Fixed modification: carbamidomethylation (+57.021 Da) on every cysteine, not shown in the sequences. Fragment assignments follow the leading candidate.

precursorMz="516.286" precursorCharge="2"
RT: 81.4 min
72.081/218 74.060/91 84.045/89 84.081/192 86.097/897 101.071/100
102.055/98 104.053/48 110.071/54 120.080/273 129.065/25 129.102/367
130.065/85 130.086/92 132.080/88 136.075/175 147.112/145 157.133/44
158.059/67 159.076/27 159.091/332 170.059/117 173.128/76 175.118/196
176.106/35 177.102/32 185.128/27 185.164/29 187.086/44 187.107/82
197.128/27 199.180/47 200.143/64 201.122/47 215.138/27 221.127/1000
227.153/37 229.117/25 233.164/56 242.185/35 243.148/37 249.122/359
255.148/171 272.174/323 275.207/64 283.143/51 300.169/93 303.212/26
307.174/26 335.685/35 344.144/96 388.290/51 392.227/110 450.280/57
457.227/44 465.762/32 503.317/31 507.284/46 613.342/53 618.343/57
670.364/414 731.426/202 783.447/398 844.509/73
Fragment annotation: y(1) +R (175.118) | y(2) +K (303.212) | y(3) +F (450.280) | y(4) +Y (613.342) | y(4) 2+ (307.174) | y(5) +G (670.364) | y(5) 2+ (335.685) | y(6) +L (783.447) | y(6) 2+ (392.227) | y(7) 2+ +F (465.762) | b(2) +TF (249.122) | a(1) (74.060) | a(2) (221.127) | precursor-H2O 2+ (507.284) | imm(K-NH3) (84.081) | imm(L/I) (86.097) | imm(F) (120.080) | imm(Y) (136.075)
Proposed peptides:
1. TFLGYFKR [99%]
PTMs: none | Molecular formula: C51H74N12O11 | Explained intensity: 52% | Backbone bonds with an ion: 7 of 7 | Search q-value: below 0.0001
Further peaks fit a co-eluting peptide: WLIDDLKK, charge 2, m/z 515.80; its peaks: y(1) (147.112) | y(2) (275.207) | b(2) (300.169) | y(3) (388.290) | y(4) (503.317) | y(5) (618.343) | y(6) (731.426) | y(7) (844.509)

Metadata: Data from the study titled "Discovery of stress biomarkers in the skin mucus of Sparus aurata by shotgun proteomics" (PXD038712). Taxonomy: Sparus aurata. The sample: material: skin mucus; treatment: hypoxia. Peptides were produced with trypsin as the protease. Instrument for these spectra: Q Exactive.